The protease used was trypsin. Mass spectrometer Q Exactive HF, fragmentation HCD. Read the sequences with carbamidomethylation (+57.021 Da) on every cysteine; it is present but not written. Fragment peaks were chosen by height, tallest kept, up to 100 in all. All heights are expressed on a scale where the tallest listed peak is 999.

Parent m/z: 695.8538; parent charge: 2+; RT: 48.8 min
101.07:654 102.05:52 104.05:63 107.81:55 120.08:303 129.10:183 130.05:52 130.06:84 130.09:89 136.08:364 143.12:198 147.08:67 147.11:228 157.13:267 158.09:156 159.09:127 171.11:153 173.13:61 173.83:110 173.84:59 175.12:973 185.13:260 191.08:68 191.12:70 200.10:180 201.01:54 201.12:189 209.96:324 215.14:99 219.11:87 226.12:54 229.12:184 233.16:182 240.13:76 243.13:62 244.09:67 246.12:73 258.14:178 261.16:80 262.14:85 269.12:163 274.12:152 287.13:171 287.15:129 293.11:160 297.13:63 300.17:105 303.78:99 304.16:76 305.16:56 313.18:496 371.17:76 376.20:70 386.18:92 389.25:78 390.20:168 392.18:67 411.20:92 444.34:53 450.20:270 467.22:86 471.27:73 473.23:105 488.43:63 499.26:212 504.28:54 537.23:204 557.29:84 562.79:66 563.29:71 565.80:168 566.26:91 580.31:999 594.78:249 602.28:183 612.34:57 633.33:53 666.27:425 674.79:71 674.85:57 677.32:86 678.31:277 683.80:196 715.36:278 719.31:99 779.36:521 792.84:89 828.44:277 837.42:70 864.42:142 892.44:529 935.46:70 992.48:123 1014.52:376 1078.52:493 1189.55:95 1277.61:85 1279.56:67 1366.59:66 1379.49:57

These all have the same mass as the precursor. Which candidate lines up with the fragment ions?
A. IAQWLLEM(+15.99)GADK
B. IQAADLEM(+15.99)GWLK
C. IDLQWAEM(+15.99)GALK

IAQWLLEM(+15.99)GADK, labeled A. Matched b and y ions per candidate: 13 for A, 6 for B and 3 for C.

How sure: 99%
Explained peaks: 101.07 imm. Q, 102.05 imm. E, 104.05 imm. M, 129.10 y1-H2O, 130.09 y1-NH3, 147.11 y1, 157.13 a2, 159.09 imm. W, 185.13 b2, 244.09 int(GAD), 262.14 y2, 313.18 b3, 386.18 int(AQW), 390.20 y4, 471.27 a4, 473.23 y5-CH4SO, 499.26 b4, 537.23 y5, 594.78 y10-H2O^2, 602.28 y6-CH4SO, 612.34 b5, 666.27 y6, 715.36 y7-CH4SO, 779.36 y7, 828.44 y8-CH4SO, 892.44 y8, 1014.52 y9-CH4SO, 1078.52 y9, 1189.55 y10-NH3, 1277.61 y11